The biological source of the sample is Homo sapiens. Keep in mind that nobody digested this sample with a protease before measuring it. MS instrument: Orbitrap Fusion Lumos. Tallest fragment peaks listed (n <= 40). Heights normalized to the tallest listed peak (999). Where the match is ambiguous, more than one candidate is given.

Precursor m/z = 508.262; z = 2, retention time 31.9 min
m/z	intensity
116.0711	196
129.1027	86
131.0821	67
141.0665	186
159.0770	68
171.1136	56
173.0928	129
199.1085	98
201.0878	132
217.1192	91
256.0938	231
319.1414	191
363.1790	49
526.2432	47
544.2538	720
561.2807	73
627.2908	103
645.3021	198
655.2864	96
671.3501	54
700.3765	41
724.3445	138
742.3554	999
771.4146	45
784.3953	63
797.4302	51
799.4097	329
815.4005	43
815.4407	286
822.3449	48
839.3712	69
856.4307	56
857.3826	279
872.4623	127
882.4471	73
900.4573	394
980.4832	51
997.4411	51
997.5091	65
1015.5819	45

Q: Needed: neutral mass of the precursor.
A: 1014.509 Da, found by subtracting 1.00728 from the m/z and multiplying the difference by 2.

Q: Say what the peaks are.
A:
116.0711  y1 +P
217.1192  y2 +T
815.4407  y7
201.0878  b2 +AE
671.3501  b6
799.4097  b7 +Q
900.4573  b8 +T
199.1085  y2-H2O
797.4302  y7-H2O
882.4471  b8-H2O
173.0928  a2
771.4146  a7
872.4623  a8

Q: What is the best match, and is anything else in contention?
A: AENSRLQTP
Match confidence: 99%
Next best: nothing close
Probably co-isolated: GTDPTPQHY, charge 2, m/z 508.23; its peaks: b2 159.0770, y2 319.1414, y4 544.2538, y5 645.3021, y6 742.3554, y7 857.3826